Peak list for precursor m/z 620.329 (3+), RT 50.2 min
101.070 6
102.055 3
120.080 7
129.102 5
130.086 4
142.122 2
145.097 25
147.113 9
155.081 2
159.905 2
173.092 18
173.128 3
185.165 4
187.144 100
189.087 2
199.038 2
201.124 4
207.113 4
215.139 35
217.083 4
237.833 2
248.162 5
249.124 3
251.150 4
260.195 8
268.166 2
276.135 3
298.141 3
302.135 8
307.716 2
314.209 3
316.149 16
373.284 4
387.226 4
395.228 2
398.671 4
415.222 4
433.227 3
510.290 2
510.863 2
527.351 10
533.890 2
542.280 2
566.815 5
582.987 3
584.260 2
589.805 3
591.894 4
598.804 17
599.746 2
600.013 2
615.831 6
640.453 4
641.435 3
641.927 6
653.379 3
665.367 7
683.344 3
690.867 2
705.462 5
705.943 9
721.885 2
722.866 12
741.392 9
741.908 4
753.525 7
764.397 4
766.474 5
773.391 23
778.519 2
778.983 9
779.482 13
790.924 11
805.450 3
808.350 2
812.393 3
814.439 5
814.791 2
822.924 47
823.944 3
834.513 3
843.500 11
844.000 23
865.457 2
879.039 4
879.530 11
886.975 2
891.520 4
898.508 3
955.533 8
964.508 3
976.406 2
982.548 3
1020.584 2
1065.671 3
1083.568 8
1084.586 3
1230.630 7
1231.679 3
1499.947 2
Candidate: TIVTDVFQGSM(+15.99)RIFTK (prob. 99%)
Modifications: oxidation on M11; Molecular formula: C83H135N21O25S; Theoretical neutral mass: 1857.9659 Da; Protein's organism: Homo sapiens; Precursor neutral mass: 1857.965 Da; Order not shown by the fragments: T1-I2, D5-V6, Q8-I13
Annotated peaks: 101.070 = Imm-Q, 120.080 = Imm-F, 129.102 = y1-H2O+, 130.086 = y1-NH3+, 147.113 = y1+, 187.144 = a2+, 215.139 = b2+, 248.162 = y2+, 298.141 = int VTD-H2O, 314.209 = b3+, 316.149 = int VTD, 395.228 = y3+, 415.222 = int VTDV, 542.280 = y9++, 690.867 = y12-CH4SO++, 722.866 = y12++, 741.392 = y13-CH4SO++, 773.391 = y13++, 790.924 = y14-CH4SO++, 822.924 = y14++, 1083.568 = y9+, 1230.630 = y10+

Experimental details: This sample is of Homo sapiens origin. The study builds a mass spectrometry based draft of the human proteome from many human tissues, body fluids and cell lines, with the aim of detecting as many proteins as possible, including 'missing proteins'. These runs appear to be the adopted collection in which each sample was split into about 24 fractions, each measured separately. Proteolysis was carried out with trypsin. Spectra were acquired by HCD fragmentation.